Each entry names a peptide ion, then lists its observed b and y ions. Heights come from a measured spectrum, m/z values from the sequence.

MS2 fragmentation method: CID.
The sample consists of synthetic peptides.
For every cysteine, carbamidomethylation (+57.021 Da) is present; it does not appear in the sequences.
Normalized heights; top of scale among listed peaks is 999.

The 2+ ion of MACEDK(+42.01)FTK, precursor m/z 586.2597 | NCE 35
> 203.085 (80) "b2"
> 248.160 (70) "y2"
> 340.684 (40) "y5^2"
> 363.116 (190) "b3"
> 389.149 (20) "b6^2"
> 395.229 (100) "y3"
> 405.206 (50) "y6^2"
> 485.221 (999) "y7^2"
> 492.158 (70) "b4"
> 513.207 (440) "b8^2"
> 520.740 (200) "y8^2"
> 565.334 (140) "y4"
> 607.185 (70) "b5"
> 680.361 (230) "y5"
> 777.291 (60) "b6"
> 809.404 (410) "y6"
> 924.359 (80) "b7"
> 969.435 (609) "y7"
> 1025.407 (539) "b8"
> 1040.472 (160) "y8"

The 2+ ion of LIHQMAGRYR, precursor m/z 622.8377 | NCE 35
> 227.175 (20) "b2"
> 338.182 (111) "y2"
> 364.234 (293) "b3"
> 441.224 (81) "y7^2"
> 454.250 (40) "b8^2"
> 492.293 (313) "b4"
> 494.283 (30) "y3"
> 509.754 (999) "y8^2"
> 535.782 (91) "b9^2"
> 551.305 (81) "y4"
> 566.296 (182) "y9^2"
> 694.370 (131) "b6"
> 751.392 (30) "b7"
> 753.382 (192) "y6"
> 881.441 (151) "y7"
> 907.493 (151) "b8"
> 1018.500 (40) "y8"
> 1070.556 (232) "b9"

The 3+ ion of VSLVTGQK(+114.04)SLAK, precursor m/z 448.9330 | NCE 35
> 147.113 (10) "y1"
> 187.108 (140) "b2"
> 218.150 (20) "y2"
> 300.192 (30) "b3"
> 330.706 (30) "y5^2"
> 331.234 (20) "y3"
> 394.735 (10) "y6^2"
> 399.260 (50) "b4"
> 418.266 (60) "y4"
> 423.246 (110) "y7^2"
> 464.267 (20) "b8^2"
> 473.769 (330) "y8^2"
> 500.308 (20) "b5"
> 523.304 (290) "y9^2"
> 579.846 (999) "y10^2"
> 599.843 (10) "b11^2"
> 623.362 (639) "y11^2"
> 660.404 (40) "y5"
> 685.388 (10) "b7"
> 845.484 (20) "y7"
> 946.532 (30) "y8"

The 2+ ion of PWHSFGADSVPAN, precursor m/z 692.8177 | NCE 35
> 284.139 (53) "b2"
> 301.151 (466) "y3"
> 449.696 (13) "b8^2"
> 542.746 (13) "b10^2"
> 591.272 (13) "b11^2"
> 626.791 (107) "b12^2"
> 655.299 (27) "b5"
> 783.357 (53) "b7"
> 877.405 (13) "y9"
> 898.384 (80) "b8"
> 964.437 (40) "y10"
> 985.416 (27) "b9"
> 1084.485 (999) "b10"

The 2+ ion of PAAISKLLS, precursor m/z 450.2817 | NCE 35
> 169.097 (330) "b2"
> 219.134 (90) "y2"
> 240.134 (320) "b3"
> 284.676 (10) "b6^2"
> 332.218 (170) "y3"
> 341.218 (110) "b7^2"
> 353.218 (270) "b4"
> 366.237 (20) "y7^2"
> 397.760 (949) "b8^2"
> 401.755 (30) "y8^2"
> 440.250 (90) "b5"
> 460.313 (60) "y4"
> 547.345 (509) "y5"
> 568.345 (120) "b6"
> 660.429 (310) "y6"
> 681.429 (290) "b7"
> 731.466 (999) "y7"
> 794.513 (220) "b8"
> 802.503 (230) "y8"

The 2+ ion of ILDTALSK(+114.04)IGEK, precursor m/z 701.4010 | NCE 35
> 227.175 (60) "b2"
> 276.155 (100) "y2"
> 333.177 (579) "y3"
> 342.202 (200) "b3"
> 388.219 (30) "y6^2"
> 443.250 (110) "b4"
> 444.761 (50) "y7^2"
> 446.261 (500) "y4"
> 478.774 (30) "b8^2"
> 480.280 (70) "y8^2"
> 514.287 (440) "b5"
> 530.803 (240) "y9^2"
> 535.316 (60) "b9^2"
> 563.827 (90) "b10^2"
> 588.317 (829) "y10^2"
> 627.371 (450) "b6"
> 628.348 (190) "b11^2"
> 644.859 (400) "y11^2"
> 688.399 (360) "y5"
> 714.403 (120) "b7"
> 775.431 (999) "y6"
> 888.515 (829) "y7"
> 956.541 (270) "b8"
> 959.552 (310) "y8"
> 1060.600 (250) "y9"
> 1069.625 (460) "b9"
> 1126.647 (140) "b10"
> 1175.627 (380) "y10"
> 1255.689 (250) "b11"
> 1288.711 (10) "y11"

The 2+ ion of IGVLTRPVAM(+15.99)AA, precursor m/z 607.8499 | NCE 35
> 270.181 (90) "b3"
> 308.127 (50) "y3"
> 379.165 (70) "y4"
> 383.265 (60) "b4"
> 454.290 (20) "b9^2"
> 473.263 (40) "y9^2"
> 478.233 (40) "y5"
> 484.313 (50) "b5"
> 522.797 (40) "y10^2"
> 527.807 (480) "b10^2"
> 551.308 (30) "y11^2"
> 563.326 (999) "b11^2"
> 575.286 (460) "y6"
> 640.414 (370) "b6"
> 731.387 (160) "y7"
> 737.467 (10) "b7"
> 832.435 (290) "y8"
> 836.535 (190) "b8"
> 907.572 (120) "b9"
> 945.519 (180) "y9"
> 1044.587 (10) "y10"
> 1054.608 (50) "b10"
> 1101.609 (10) "y11"

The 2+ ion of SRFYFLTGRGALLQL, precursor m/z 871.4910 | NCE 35
> 458.240 (42) "b7^2"
> 554.272 (83) "b4"
> 564.801 (125) "b9^2"
> 593.312 (42) "b10^2"
> 614.387 (42) "y6"
> 628.830 (83) "b11^2"
> 685.372 (166) "b12^2"
> 701.341 (125) "b5"
> 741.914 (250) "b13^2"
> 749.924 (42) "y13^2"
> 770.488 (83) "y7"
> 805.944 (999) "b14^2"
> 827.510 (291) "y8"
> 827.975 (125) "y14^2"
> 915.472 (125) "b7"
> 928.557 (333) "y9"
> 972.494 (83) "b8"
> 1041.641 (291) "y10"
> 1128.595 (83) "b9"
> 1188.710 (291) "y11"
> 1351.773 (208) "y12"
> 1498.842 (375) "y13"